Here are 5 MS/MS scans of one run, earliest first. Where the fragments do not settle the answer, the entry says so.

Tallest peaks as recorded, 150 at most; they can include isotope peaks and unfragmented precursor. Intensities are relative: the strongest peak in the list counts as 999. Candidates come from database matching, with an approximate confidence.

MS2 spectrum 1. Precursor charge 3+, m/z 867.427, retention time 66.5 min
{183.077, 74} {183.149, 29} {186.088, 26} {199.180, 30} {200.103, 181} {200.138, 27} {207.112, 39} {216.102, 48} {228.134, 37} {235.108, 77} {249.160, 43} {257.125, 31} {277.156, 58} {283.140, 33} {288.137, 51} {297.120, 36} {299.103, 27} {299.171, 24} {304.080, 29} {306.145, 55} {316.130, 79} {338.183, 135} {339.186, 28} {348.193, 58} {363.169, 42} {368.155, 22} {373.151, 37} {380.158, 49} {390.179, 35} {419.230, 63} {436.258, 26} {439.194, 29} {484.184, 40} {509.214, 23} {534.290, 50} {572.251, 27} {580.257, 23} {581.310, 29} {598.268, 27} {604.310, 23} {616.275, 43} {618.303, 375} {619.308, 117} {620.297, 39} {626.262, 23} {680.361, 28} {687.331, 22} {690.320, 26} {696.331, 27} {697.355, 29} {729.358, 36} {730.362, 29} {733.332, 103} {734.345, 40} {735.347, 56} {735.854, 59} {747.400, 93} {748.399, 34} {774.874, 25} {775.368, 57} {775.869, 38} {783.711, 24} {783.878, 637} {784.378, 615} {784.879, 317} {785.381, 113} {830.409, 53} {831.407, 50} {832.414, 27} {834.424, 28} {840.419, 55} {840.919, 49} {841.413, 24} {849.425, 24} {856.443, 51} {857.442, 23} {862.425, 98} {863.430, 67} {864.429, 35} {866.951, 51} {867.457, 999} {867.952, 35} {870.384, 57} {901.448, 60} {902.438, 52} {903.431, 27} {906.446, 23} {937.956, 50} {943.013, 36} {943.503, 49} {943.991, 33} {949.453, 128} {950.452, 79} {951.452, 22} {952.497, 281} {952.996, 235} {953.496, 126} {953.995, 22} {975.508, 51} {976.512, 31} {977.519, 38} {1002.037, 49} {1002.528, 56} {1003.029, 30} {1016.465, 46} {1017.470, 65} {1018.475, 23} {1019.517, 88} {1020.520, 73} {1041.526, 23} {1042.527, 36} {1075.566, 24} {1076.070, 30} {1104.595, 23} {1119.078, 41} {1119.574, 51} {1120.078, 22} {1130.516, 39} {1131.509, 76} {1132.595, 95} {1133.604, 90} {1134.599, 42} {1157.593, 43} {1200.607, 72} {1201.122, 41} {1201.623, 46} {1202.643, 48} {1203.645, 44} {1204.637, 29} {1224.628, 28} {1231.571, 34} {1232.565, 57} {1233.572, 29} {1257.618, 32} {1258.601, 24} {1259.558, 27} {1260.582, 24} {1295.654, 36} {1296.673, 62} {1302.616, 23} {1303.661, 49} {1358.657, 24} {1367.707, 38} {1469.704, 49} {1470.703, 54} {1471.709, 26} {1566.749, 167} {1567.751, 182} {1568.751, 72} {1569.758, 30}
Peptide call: LSGIDRDVYLYATNDATLYDYR with an M+3 precursor
Probability: 90%
Next best: none
Chemical formula: C116H173N29O39 | Observed mass: 2599.259 Da (M+3 peak)
Matched peaks: y2 338.183; y4 616.275; y5 729.358; y6 830.409; y7 901.448; y8 1016.465; y9 1130.516; y10 1231.571; y11 1302.616; y12^2 733.332; b8 856.443; b9 1019.517; b10 1132.595; b11 1295.654; y4-H2O 598.268; y2+i 339.186; y5+i 730.362; y6+i 831.407; y6+2i 832.414; b8+i 857.442; y8+i 1017.470; y8+2i 1018.475; b9+i 1020.520; y9+i 1131.509; b10+i 1133.604; b10+2i 1134.599; y10+i 1232.565; y10+2i 1233.572

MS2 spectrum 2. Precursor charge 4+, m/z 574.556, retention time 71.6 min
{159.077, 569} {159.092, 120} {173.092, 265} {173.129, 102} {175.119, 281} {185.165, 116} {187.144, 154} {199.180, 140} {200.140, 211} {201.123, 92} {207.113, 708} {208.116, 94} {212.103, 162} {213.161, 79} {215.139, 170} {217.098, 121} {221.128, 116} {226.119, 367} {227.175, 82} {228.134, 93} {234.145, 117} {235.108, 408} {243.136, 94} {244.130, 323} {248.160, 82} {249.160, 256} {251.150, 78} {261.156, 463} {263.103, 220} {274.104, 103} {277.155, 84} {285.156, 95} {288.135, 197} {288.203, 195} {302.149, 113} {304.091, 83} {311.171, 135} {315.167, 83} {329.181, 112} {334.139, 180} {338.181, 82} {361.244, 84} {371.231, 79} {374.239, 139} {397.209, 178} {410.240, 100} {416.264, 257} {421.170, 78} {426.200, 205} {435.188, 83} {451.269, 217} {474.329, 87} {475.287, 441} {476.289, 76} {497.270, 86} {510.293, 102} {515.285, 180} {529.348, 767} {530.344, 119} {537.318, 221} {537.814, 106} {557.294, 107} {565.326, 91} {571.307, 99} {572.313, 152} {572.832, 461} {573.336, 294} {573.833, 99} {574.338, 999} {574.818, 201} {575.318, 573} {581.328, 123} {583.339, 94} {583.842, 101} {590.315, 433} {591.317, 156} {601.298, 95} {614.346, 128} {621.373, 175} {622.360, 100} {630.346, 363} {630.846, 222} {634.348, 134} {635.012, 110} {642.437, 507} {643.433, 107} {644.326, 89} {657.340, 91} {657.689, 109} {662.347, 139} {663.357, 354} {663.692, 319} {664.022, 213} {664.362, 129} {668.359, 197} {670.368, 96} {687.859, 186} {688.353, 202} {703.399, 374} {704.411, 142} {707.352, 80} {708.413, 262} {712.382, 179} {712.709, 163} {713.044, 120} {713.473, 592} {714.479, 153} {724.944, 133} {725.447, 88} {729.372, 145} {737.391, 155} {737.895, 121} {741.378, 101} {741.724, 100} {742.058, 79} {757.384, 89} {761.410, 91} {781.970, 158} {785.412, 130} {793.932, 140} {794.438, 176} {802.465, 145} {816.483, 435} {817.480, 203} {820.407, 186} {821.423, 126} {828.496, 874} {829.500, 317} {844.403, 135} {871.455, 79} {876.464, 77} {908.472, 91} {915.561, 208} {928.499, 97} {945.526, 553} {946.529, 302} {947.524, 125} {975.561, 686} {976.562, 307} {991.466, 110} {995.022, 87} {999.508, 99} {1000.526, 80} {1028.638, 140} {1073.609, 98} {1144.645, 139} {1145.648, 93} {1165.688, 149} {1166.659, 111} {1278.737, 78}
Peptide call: ASFSADKLVDN[+0.9840]AKELLDTLNK with an M+2 precursor
Probability: 90%
Next best: none
Chemical formula: C100H165N25O36 | Observed mass: 2294.195 Da (M+2 peak)
Matched peaks: y2 261.156; y3 374.239; y4 475.287; y5 590.315; y6 703.399; y7 816.483; y8 945.526; y9 1073.609; y9^2 537.318; y10 1144.645; y10^2 572.832; y11^2 630.346; y12^2 687.859; y13^2 737.391; y14^2 793.932; y17^3 634.348; y18^3 663.357; y19^3 712.382; b2 159.077; y2-NH3 244.130; y8-NH3 928.499; y14-NH3^2 785.412; b3-H2O 288.135; int(SAD) 274.104; int(AKE-H2O) 311.171; int(ADK) 315.167; int(AKE) 329.181; int(KEL) 371.231; int(FSAD) 421.170; y4+i 476.289; y10^2+i 573.336; y10^2+2i 573.833; y5+i 591.317; y11^2+i 630.846; y18^3+i 663.692; y18^3+2i 664.022; y18^3+3i 664.362; y13^2+i 737.895; y14^2+i 794.438; y7+i 817.480; y8+i 946.529; y8+2i 947.524; y10+i 1145.648

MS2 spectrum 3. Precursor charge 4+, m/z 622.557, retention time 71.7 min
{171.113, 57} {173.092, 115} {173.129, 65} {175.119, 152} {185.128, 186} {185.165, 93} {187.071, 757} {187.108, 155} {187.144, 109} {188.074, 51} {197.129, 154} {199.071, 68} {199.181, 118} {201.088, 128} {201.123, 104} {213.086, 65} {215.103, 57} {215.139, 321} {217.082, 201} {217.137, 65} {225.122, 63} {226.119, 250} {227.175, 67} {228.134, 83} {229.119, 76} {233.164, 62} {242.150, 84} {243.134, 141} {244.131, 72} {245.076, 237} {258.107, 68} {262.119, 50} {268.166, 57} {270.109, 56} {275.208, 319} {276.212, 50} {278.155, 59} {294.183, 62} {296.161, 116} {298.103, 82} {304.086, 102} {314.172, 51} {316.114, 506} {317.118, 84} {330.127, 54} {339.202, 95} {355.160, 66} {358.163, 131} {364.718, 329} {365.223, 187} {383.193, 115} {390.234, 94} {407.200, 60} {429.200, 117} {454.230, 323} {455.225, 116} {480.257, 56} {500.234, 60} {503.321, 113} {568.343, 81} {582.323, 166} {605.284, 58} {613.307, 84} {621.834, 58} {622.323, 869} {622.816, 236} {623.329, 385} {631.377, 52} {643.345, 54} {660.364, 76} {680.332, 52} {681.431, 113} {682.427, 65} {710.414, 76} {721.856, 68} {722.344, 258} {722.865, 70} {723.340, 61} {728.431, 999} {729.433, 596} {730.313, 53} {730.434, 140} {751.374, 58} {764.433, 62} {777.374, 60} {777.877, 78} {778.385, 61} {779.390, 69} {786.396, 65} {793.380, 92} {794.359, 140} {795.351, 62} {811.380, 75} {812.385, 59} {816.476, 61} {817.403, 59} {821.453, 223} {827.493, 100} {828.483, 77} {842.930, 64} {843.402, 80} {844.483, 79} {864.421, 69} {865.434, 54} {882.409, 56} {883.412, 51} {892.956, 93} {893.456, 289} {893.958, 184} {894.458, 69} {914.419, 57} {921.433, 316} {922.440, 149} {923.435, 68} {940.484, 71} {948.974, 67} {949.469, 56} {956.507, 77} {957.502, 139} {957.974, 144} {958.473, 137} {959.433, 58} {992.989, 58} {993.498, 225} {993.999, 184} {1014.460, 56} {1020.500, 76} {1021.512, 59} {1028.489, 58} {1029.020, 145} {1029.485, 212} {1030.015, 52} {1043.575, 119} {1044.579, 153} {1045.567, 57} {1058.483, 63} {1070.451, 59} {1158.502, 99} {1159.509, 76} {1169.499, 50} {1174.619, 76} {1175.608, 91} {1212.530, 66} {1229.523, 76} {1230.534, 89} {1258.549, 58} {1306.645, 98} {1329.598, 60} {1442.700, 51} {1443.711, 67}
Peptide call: ADELAAETIQ[+0.9840]HMMSEVPQLDKK with an M+2 precursor
Probability: 85%
Next best: something unlisted, 15%
Chemical formula: C105H173N27O38S2 | Observed mass: 2486.199 Da (M+2 peak)
Matched peaks: y2 275.208; y3 390.234; y4 503.321; y5 631.377; y6 728.431; y6^2 364.718; y7 827.493; y9 1043.575; y10 1174.619; y12 1442.700; y12^2 721.856; y13^2 786.396; y14^2 842.930; y15^2 893.456; y16^2 957.974; y17^2 993.498; y18^2 1029.020; b2 187.071; b3 316.114; b4 429.200; b5 500.234; y3-NH3^2 187.108; y6-H2O 710.414; y13-H2O^2 777.374; y13-NH3^2 777.877; y16-H2O^2 948.974; y18-NH3^2 1020.500; b3-H2O 298.103; int(ELA-H2O) 296.161; int(ELA) 314.172; int(PQL) 339.202; int(DEL) 358.163; int(EVPQ) 454.230; int(PQLDK) 582.323; b2+i 188.074; y2+i 276.212; b3+i 317.118; y6^2+i 365.223; y6+i 729.433; y6+2i 730.434; y13-NH3^2+i 778.385; y15^2+i 893.958; y15^2+2i 894.458; y16-H2O^2+i 949.469; y16^2+i 958.473; y17^2+i 993.999; y9+i 1044.579; y12+i 1443.711

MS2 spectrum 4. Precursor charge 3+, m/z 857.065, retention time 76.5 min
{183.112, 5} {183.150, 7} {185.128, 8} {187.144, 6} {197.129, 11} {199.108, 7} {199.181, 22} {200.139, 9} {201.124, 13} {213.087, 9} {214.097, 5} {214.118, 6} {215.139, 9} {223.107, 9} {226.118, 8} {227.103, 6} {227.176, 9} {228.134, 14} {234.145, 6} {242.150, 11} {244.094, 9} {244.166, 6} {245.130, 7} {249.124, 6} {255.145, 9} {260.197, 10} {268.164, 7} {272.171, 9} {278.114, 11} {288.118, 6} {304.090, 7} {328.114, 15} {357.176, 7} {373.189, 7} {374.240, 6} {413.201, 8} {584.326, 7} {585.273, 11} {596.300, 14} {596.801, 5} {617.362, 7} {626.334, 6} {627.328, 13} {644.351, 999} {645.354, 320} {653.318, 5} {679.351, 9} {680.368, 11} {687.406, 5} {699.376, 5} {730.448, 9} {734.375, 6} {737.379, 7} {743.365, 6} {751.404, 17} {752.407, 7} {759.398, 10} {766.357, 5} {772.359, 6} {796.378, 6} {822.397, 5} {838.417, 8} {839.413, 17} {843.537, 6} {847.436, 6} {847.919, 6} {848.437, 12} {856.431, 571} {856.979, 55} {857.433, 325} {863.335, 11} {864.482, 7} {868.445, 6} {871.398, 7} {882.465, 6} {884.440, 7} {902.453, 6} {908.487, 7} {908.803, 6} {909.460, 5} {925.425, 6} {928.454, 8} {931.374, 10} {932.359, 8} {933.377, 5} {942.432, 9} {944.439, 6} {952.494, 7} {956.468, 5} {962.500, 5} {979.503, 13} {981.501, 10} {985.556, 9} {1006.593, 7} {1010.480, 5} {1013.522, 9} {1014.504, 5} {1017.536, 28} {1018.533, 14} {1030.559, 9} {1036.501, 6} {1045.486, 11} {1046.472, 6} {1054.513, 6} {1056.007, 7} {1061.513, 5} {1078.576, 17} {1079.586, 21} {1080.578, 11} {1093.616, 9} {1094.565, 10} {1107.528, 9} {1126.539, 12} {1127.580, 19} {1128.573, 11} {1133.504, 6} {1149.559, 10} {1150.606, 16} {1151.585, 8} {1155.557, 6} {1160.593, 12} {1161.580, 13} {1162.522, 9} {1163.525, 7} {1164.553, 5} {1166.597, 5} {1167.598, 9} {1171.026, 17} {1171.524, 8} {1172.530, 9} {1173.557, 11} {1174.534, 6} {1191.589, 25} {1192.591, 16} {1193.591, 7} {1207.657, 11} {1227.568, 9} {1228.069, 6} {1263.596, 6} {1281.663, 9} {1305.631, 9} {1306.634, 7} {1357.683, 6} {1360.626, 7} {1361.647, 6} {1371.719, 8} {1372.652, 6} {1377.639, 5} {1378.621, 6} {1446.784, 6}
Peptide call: WGGADFGDGISSIN[+0.9840]PDDIASM[+15.9949]SVLK
Probability: 55%
Next best: WGGADFGDGISSINPDDIASM[+15.9949]SVLK with an M+1 precursor, 35%
Either deamidation, or the instrument picked a heavier isotope.
Observed mass: 2568.173 Da
Matched peaks under the best match: y2 260.197; y6 680.368; y7 751.404; y8 864.482; y9 979.503; y11 1191.589; y11^2 596.300; b9 863.335; y4-NH3^2 215.139; y7-CH4SO 687.406; y7-NH3 734.375; y9-NH3 962.500; y22-NH3^2 1126.539; y11^2+i 596.801; y7+i 752.407; y11+i 1192.591; y11+2i 1193.591

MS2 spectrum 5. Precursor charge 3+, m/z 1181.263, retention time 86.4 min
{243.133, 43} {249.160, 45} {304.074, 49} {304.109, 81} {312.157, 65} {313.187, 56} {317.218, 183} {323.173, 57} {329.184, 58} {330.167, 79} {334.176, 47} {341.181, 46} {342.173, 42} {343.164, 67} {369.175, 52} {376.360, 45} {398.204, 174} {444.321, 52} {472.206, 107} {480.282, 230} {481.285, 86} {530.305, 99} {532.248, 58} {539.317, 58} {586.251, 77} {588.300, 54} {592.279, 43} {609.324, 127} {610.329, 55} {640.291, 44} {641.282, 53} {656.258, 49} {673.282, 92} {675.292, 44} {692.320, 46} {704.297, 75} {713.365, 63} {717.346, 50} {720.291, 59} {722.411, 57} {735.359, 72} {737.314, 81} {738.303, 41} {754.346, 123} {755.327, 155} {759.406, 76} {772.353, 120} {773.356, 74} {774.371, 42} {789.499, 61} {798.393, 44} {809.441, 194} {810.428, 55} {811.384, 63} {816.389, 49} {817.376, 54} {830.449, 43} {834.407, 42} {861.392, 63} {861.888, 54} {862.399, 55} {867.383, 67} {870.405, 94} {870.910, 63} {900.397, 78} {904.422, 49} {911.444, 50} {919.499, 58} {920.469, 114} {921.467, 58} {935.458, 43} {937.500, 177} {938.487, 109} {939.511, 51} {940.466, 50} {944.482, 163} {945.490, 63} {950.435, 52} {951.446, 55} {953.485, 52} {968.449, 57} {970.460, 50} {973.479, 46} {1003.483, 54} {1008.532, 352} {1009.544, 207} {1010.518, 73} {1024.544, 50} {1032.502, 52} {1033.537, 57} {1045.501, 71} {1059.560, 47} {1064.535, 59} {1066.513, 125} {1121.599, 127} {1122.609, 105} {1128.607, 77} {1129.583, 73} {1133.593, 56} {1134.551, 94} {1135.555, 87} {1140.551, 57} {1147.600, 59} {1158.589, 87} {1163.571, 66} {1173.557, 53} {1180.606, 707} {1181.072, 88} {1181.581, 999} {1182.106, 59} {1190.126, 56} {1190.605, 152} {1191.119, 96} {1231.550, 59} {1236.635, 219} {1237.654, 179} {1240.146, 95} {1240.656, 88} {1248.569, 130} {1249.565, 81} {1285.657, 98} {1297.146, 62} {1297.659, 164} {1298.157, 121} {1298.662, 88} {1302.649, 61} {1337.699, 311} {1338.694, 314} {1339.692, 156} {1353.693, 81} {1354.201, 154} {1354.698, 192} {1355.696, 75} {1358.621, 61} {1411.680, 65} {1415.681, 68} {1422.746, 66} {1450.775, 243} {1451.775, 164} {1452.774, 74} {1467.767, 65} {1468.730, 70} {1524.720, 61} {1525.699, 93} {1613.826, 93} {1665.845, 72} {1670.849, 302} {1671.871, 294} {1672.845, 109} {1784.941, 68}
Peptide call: ELSYNNLLDVDAAVN[+0.9840]LMLEFKNDEPTFAILK with an M+1 precursor
Probability: 75%
Next best: something unlisted, 25%
Observed mass: 3540.767 Da (M+1 peak)
Matched peaks: y4 444.321; y10 1147.600; y21^2 1190.605; y22^2 1240.146; y23^2 1297.659; y24^2 1354.201; y26^2 1467.767; b2 243.133; b3 330.167; b7 834.407; y10-H2O 1129.583; b3-H2O 312.157; b6-NH3 704.297; b7-H2O 816.389; b7-NH3 817.376; y22^2+i 1240.656; y23^2+i 1298.157; y23^2+2i 1298.662; y24^2+i 1354.698

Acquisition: The sample was taken from Maribacter sp. MAR_2009_72. Cells pelleted, bead-beating lysis, short SDS-PAGE run, in-gel trypsin digestion, C18 desalting; EASY-nLC 1200 with self-packed C18 column, 85 min gradient, Q Exactive HF data-dependent top 15 acquisition, label-free quantification. Sample details: strain: MAR_2009_72 (DSM 29384); material: cells; medium: HaHa_100V with 0.3 g/L casamino acids; treatment: galactose; dose: 2 g/L; time: harvest at OD600 0.25. Digestion of the proteins employed trypsin. Measured on Q Exactive HF (HCD).